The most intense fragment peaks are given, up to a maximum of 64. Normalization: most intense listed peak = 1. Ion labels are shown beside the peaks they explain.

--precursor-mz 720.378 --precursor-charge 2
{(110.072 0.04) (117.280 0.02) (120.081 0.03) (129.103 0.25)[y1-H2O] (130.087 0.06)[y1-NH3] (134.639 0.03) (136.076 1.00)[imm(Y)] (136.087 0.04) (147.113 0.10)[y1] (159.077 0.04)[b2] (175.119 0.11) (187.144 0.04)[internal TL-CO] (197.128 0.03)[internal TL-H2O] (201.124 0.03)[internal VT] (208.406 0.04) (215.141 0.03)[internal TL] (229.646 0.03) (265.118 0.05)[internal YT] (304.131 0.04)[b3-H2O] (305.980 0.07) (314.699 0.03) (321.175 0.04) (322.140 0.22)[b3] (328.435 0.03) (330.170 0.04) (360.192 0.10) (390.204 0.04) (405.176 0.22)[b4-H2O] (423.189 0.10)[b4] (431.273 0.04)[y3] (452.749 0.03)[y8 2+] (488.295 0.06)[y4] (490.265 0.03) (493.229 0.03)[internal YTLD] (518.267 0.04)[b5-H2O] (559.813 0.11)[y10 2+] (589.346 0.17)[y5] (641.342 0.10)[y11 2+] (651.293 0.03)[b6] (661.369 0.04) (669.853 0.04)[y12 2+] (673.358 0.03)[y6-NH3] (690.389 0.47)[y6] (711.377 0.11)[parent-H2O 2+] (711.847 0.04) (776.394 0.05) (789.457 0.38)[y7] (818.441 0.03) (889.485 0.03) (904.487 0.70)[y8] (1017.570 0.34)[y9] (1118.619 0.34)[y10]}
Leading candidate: TGYTLDVTTGQRK (confidence 0.99)
Formula: C61H102N18O22; Matched intensity: 85%; Bonds covered: 11 of 12; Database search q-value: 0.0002; Neutral mass: 1438.741 Da; Residues whose order the peaks leave open: Q11-R12

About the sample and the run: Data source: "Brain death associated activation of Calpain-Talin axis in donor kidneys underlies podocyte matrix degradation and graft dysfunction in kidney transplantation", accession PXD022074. The biological material was derived from Homo sapiens. Recorded for this sample: run type: fraction series; material: kidney cortex biopsy, pooled; fraction: gel slice 11. Enzymatic digestion was performed using trypsin. Instrument = Q Exactive HF.